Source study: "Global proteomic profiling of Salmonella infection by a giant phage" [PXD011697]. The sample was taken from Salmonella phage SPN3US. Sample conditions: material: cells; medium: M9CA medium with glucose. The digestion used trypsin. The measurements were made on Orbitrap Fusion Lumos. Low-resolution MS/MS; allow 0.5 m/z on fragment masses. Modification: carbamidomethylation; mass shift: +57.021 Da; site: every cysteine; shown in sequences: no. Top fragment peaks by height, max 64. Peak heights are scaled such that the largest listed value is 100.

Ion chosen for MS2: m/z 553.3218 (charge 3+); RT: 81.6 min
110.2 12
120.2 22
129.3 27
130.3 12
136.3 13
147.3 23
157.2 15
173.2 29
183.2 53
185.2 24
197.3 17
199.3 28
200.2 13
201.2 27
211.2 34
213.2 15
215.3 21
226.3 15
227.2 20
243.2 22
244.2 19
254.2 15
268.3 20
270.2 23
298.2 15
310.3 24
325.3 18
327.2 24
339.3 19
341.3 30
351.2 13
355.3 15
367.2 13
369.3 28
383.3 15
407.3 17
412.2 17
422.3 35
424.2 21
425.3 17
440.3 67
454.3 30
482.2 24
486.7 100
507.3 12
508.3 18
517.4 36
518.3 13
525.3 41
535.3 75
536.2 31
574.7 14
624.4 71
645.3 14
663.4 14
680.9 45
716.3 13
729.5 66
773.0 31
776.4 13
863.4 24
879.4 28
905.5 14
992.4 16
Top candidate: ISPIVDKEIQQFLK (99%)
Modifications: none | Molecular formula: C77H128N18O22 | Monoisotopic mass: 1656.9451 Da | Precursor mass error: -0.9 ppm | Share of listed intensity explained: 46% | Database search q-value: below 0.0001 | Neutral mass: 1656.944 Da
Peak annotations:
486.7 → y12^3
535.3 → y4
624.4 → y10^2
729.5 → y12^2
680.9 → y11^2
517.4 → y8^2
536.2 → y4 M+1
773.0 → y13^2
454.3 → y11^3
173.2 → a2
201.2 → b2
270.2 → a3
147.3 → y1
243.2 → y2-NH3
120.2 → imm(F)
268.3 → y4^2
407.3 → y3
298.2 → b3
663.4 → y5
574.7 → y9^2
905.5 → y7
645.3 → y5-H2O
776.4 → y6